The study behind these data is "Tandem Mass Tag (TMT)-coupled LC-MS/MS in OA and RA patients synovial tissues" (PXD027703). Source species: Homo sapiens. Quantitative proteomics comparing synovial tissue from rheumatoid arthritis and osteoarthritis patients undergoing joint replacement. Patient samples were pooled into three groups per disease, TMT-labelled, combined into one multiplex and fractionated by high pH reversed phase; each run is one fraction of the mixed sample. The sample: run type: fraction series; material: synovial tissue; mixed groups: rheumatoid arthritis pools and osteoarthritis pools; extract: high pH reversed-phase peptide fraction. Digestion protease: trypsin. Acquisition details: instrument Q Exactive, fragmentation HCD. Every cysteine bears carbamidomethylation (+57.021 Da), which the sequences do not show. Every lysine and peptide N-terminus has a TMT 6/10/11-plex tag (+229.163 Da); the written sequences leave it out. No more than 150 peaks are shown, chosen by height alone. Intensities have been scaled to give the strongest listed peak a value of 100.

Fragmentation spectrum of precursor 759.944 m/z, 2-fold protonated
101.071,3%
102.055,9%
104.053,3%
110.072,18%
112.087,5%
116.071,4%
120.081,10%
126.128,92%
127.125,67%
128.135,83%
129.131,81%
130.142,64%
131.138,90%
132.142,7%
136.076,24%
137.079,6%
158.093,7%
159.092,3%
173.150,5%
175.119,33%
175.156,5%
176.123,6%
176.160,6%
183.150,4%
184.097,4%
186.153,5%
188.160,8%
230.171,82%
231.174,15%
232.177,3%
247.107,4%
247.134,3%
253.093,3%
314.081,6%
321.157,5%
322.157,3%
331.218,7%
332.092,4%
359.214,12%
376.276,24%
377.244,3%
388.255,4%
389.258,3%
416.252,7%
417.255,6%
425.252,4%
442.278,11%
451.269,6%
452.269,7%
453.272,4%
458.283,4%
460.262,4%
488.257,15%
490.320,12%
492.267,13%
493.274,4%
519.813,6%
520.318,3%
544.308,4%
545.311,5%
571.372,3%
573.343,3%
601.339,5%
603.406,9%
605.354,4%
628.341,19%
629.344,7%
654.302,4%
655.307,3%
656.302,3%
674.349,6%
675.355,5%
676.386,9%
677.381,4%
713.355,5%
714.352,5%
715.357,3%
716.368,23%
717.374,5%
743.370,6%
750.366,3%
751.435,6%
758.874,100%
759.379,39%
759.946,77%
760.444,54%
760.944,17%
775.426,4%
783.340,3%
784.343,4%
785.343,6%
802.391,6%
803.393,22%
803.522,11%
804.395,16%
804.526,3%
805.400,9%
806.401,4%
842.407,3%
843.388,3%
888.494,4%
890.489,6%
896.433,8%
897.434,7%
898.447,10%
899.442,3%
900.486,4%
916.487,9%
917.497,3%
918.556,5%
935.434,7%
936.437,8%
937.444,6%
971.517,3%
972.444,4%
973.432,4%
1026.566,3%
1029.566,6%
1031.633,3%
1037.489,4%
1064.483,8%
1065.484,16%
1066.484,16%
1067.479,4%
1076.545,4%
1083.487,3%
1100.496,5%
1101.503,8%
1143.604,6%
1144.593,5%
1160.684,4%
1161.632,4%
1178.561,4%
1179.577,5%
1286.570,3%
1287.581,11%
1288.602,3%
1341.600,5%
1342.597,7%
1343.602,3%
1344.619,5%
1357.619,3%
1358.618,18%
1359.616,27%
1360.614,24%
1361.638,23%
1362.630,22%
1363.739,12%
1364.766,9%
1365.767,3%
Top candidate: EEIDSILNK - near certain
Matched intensity: 53%
Bonds covered: 8 of 8
Precursor neutral mass: 1517.873 Da
Identified fragments:
ion	m/z
tag reporter	126.128
tag reporter	131.138
tag reporter	128.135
whole tag	230.171
tag reporter	129.131
parent(2+)	759.946
tag reporter	127.125
tag reporter	130.142
parent(2+)+i	760.444
y1	376.276
b4	716.368
b5	803.393
parent(2+)+2i	760.944
b5+i	804.395
b2	488.257
whole tag+i	231.174
y2	490.320
b1	359.214
y5	803.522
Imm-E	102.055
y3	603.406
b6	916.487
b5+2i	805.400
a1	331.218
tag reporter+i	132.142
b7	1029.566
b8	1143.604
y6-NH3(2+)	451.269
parent-NH3(2+)	751.435
y6	918.556
b4+i	717.374
b3	601.339
a6	888.494
a2	460.262
b5+3i	806.401
y8	1160.684
b6+i	917.497
y7	1031.633
y5+i	804.526
whole tag+2i	232.177
a3	573.343